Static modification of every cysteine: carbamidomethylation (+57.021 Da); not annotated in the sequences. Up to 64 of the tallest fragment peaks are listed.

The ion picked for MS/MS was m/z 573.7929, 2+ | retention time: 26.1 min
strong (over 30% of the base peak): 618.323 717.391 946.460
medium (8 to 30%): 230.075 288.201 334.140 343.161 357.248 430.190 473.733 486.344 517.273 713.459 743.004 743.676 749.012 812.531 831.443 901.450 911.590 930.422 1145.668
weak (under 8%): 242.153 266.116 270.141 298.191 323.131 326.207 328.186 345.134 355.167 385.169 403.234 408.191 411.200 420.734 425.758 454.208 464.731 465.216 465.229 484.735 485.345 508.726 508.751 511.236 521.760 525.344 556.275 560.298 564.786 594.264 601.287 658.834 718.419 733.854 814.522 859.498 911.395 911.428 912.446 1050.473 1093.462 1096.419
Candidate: SLDNVTNDIR
Estimated probability: 50%
Other possibilities: SLDNVTNDLR - 50%
Leucine and isoleucine cannot be told apart here.
Precursor neutral mass: 1145.571 Da
Marked peaks (first sequence):
288.201,y2
343.161,int LDN
403.234,y3
430.190,b4
464.731,y8-H2O++
465.216,y8-NH3++
465.229,y8-H2O++ isotope
473.733,y8++
517.273,y4
521.760,y9-NH3++
564.786,parent-H2O++
601.287,y5-NH3
618.323,y5
717.391,y6
831.443,y7
946.460,y8

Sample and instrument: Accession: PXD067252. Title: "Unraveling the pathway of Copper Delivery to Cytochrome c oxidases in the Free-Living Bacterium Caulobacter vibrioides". The material is from Caulobacter vibrioides NA1000. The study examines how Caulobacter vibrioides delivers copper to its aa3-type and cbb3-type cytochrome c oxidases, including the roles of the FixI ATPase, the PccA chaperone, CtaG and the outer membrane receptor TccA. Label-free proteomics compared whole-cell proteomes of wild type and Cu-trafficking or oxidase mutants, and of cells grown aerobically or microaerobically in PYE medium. Recorded for this sample: strain: NA1000; material: whole cells. The enzyme used for digestion was trypsin. Acquisition was done on timsTOF Pro.